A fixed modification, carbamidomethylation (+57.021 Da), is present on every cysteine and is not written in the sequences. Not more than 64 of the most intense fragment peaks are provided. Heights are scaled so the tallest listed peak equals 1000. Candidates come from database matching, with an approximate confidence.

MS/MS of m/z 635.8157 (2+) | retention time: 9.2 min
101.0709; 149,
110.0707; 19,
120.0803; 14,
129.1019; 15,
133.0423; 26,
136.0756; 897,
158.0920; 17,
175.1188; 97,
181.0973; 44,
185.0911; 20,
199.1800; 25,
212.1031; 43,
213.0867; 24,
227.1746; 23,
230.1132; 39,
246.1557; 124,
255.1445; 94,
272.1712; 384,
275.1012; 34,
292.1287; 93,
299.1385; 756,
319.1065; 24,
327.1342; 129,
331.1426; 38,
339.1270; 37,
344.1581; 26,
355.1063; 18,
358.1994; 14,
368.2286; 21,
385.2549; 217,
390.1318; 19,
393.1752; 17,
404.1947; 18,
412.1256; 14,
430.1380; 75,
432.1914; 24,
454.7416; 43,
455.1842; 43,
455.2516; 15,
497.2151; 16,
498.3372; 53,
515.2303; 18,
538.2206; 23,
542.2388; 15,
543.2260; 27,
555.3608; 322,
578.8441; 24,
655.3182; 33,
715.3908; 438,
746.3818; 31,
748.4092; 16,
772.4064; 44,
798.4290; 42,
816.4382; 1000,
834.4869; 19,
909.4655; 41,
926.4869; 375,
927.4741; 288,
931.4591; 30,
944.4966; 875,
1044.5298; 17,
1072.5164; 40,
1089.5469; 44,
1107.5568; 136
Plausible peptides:
#1 YYQTCGLLPR	99%
Chemical formula: C57H87N15O16S; Calculated mass: 1269.6176 Da; Precursor mass error: -0.6 ppm; Explained intensity: 87%; Bond coverage: 9 of 9; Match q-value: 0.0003; Precursor neutral mass: 1269.617 Da
Ion assignments: 175.1188 [y1] | 272.1712 [y2] | 385.2549 [y3] | 498.3372 [y4] | 555.3608 [y5] | 715.3908 [y6] | 358.1994 [y6++] | 816.4382 [y7] | 944.4966 [y8] | 1107.5568 [y9] | 327.1342 [b2] | 158.0920 [y1-NH3] | 255.1445 [y2-NH3] | 368.2286 [y3-NH3] | 798.4290 [y7-H2O] | 926.4869 [y8-H2O] | 927.4741 [y8-NH3] | 1089.5469 [y9-H2O] | 299.1385 [a2] | 199.1800 [int LL-CO] | 212.1031 [int QT-H2O] | 227.1746 [int LL] | 230.1132 [int QT] | 292.1287 [int YQ] | 319.1065 [int TCG] | 331.1426 [int CGL] | 393.1752 [int YQT] | 432.1914 [int TCGL] | 101.0709 [imm Q] | 133.0423 [imm C(cam)] | 136.0756 [imm Y]

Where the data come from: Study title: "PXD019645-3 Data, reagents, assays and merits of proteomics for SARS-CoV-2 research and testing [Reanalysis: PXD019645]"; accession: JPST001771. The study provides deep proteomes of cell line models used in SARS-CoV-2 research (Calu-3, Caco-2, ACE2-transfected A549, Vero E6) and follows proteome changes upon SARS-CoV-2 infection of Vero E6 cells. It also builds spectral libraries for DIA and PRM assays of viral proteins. Sample details: material: cells. Proteolysis: trypsin. Analysis was carried out on Orbitrap Fusion Lumos.